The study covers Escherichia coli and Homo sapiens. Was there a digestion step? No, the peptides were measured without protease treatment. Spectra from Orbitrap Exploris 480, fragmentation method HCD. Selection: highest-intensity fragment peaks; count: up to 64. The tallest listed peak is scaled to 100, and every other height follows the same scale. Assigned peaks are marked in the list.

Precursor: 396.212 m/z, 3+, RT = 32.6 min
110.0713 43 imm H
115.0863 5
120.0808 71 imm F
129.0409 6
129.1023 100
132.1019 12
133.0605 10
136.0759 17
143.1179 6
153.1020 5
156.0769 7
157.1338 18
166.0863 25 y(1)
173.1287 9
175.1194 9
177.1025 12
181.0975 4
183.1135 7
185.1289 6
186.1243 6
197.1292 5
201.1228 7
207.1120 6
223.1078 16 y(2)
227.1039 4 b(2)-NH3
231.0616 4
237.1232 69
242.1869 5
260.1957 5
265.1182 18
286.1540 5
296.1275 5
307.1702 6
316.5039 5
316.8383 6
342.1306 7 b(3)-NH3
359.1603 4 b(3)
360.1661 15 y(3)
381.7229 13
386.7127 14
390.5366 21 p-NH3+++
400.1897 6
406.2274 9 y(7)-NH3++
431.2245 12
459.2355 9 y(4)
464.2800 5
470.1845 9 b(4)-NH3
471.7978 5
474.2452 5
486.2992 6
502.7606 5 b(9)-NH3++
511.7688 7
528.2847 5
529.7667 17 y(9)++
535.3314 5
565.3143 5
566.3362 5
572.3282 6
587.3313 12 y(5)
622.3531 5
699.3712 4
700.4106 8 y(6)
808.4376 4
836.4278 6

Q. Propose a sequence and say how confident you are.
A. KDDQLKVHGF
Confidence in the match: high, 99%